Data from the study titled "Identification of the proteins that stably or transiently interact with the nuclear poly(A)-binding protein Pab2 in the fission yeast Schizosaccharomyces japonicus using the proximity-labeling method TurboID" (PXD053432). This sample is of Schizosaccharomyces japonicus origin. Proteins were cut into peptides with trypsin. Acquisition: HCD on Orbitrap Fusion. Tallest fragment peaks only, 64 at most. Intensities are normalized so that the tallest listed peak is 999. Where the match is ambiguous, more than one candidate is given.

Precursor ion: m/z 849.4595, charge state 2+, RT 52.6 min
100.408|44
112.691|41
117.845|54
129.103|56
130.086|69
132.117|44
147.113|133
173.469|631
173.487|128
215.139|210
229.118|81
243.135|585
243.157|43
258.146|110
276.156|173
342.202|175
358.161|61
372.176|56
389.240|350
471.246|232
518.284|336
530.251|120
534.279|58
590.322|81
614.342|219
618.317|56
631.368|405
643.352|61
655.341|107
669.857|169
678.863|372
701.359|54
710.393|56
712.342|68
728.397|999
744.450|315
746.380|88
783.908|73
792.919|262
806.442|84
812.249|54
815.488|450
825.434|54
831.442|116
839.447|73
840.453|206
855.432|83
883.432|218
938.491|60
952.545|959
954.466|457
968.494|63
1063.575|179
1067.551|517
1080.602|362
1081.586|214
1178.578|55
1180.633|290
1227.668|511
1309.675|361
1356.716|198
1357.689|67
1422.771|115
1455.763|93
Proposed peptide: LEVEFQHAILELEK, probability 99%
Mods: none; Elemental formula: C78H124N18O24; Theoretical neutral mass: 1696.9036 Da; Mass error: +0.5 ppm; Share of listed intensity explained: 82%; Bond coverage: 13 of 13; Taxon: Schizosaccharomyces japonicus; Neutral mass: 1696.904 Da; Residues the ladder does not order: none
Matched peaks:
mz,ion
147.113,y1 +K
276.156,y2 +E
389.240,y3 +L
518.284,y4 +E
631.368,y5 +L
744.450,y6 +I
815.488,y7 +A
952.545,y8 +H
1080.602,y9 +Q
1227.668,y10 +F
614.342,y10(2+)
1356.716,y11 +E
678.863,y11(2+)
728.397,y12(2+) +V
792.919,y13(2+) +E
243.135,b2 +LE
342.202,b3 +V
471.246,b4 +E
618.317,b5 +F
746.380,b6 +Q
883.432,b7 +H
954.466,b8 +A
1067.551,b9 +I
534.279,b9(2+)
1180.633,b10 +L
1309.675,b11 +E
655.341,b11(2+)
1422.771,b12 +L
129.103,y1-18
130.086,y1-17
258.146,y2-18
1063.575,y9-17
669.857,y11-18(2+)
783.908,y13-18(2+)
215.139,a2
590.322,a5
855.432,a7
840.453,prec-18(2+)
229.118,EV internal
358.161,EVE internal
372.176,ELE internal